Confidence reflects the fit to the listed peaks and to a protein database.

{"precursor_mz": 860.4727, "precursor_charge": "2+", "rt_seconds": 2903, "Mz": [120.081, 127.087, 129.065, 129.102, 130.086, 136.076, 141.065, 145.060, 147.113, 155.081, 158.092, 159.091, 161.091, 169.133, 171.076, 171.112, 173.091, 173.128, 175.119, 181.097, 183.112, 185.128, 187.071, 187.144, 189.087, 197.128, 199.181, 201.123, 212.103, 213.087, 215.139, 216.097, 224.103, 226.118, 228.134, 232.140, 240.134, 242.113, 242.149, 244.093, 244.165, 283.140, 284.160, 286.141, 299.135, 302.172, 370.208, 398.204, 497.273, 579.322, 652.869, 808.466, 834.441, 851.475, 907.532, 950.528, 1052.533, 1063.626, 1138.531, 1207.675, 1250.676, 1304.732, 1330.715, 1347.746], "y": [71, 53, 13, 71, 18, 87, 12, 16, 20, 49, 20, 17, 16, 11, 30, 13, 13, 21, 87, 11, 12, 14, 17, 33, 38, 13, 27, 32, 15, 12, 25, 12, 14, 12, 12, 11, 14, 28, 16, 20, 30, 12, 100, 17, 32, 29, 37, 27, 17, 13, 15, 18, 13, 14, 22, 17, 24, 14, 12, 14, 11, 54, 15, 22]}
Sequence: no peptide assigned
Precursor neutral mass: 1718.931 Da

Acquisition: Digest: trypsin. Acquired with HCD fragmentation.